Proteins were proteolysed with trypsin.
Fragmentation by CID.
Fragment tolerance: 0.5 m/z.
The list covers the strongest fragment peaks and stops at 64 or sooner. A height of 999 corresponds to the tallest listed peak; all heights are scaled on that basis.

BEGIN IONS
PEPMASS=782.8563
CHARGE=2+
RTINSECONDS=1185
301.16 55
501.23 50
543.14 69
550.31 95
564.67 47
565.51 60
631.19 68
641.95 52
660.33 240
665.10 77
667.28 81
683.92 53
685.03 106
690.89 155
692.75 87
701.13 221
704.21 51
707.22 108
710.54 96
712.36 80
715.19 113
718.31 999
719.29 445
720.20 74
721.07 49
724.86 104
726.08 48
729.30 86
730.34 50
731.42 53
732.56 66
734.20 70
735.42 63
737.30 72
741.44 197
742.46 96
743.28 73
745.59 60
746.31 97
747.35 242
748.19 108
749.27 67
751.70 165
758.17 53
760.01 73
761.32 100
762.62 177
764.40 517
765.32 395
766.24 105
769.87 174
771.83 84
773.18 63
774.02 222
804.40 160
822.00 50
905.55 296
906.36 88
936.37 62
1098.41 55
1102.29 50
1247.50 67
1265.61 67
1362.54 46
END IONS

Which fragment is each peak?
y3 = 301.16; y8 = 747.35; y9 = 804.40; y14 = 1362.54; y15++ = 732.56; b7 = 761.32; y8-H2O = 729.30; b5-H2O = 543.14; b6 or y7 = 660.33; y10 or b9 = 905.55; p-H2O++ = 774.02; y8 iso1 = 748.19

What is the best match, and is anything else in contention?
TTDENVTGSTSGNPGK
Probability correct: 0.99

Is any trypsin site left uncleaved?
No, none.

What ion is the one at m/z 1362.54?
m/z 1362.54 = y14; the last 14 residues (DENVTGSTSGNPGK), charge 1+.

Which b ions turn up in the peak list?
b7.

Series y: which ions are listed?
y3, y8, y9, y14 and y15.